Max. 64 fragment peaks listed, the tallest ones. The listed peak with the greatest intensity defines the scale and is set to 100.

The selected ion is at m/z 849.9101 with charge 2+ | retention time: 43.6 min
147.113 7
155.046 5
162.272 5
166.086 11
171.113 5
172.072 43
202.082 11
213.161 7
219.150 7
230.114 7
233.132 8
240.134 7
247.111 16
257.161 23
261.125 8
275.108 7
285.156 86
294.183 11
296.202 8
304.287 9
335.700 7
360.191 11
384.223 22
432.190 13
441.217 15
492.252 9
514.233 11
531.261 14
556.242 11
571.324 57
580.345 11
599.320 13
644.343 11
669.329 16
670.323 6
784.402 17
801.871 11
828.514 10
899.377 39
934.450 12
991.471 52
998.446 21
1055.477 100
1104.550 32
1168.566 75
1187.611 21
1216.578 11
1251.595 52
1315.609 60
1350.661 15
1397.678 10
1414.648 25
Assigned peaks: 1055.477: y9+ | 285.156: b3+ | 1168.566: y10+ | 1315.609: y11+ | 1251.595: y11-CH4SO+ | 991.471: y9-CH4SO+ | 172.072: b2+ | 899.377: y7+ | 1104.550: y10-CH4SO+ | 1414.648: y12+ | 257.161: a3+ | 384.223: b4+ | 998.446: y8+ | 247.111: int(VM[Oxidation]) | 669.329: y5+ | 1350.661: y12-CH4SO+ | 441.217: y3+ | 531.261: b5+ | 934.450: y8-CH4SO+ | 580.345: b6-CH4SO+ | 644.343: b6+ | 514.233: b5-NH3+ | 556.242: y4+ | 294.183: y2+ | 233.132: int(M[Oxidation]L-CO) | 261.125: int(M[Oxidation]L) | 213.161: int(IV) | 147.113: y1+ | 171.113: int(LG) | 155.046: b2-NH3+
Top candidate: GNIVM[Oxidation]LGVDDLDM[Oxidation]FK
Estimated probability: 0.99
Modified residues: oxidation on M5 and oxidation on M13; Theoretical neutral mass: 1697.8004 Da; Bond coverage: 12 of 14; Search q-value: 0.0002; Precursor neutral mass: 1697.806 Da; Order not fixed by the main ion series: G1-N2

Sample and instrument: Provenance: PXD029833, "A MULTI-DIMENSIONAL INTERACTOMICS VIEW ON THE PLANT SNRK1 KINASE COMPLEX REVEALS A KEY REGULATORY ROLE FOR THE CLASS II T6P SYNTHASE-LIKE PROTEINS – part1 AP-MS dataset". Source organism: Arabidopsis thaliana. The digest was prepared with trypsin.